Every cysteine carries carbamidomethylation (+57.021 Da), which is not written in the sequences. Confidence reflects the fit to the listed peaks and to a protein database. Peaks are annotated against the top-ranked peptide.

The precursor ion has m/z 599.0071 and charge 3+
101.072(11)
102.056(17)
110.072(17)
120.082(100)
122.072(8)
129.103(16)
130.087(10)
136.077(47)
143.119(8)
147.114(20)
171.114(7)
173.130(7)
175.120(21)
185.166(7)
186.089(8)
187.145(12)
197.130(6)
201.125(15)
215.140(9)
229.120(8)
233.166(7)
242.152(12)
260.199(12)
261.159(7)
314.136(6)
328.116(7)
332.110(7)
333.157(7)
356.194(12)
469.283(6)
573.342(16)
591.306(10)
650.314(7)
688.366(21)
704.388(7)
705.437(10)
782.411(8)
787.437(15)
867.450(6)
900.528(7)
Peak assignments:
- 175.120: y1 +R
- 573.342: y5
- 688.366: y6 +D
- 787.437: y7 +V
- 900.528: y8 +L
- 242.152: b2 +LQ
- 356.194: b3 +N
- 469.283: b4 +I
- 782.411: b7 +PSE
- 314.136: internal-PSE
- 101.072: immonium Q
- 102.056: immonium E
Interpretation: LQNIPSEILVDGILDR - very strong
Mass error: +6.0 ppm; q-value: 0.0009; Taxon: Candida albicans

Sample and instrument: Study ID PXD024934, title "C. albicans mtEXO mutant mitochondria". Origin (species): Candida albicans. Sample details: material: isolated mitochondria; extract: FASP trypsin digest. The protease here was trypsin. MS instrument: LTQ Orbitrap Elite | fragmentation: HCD.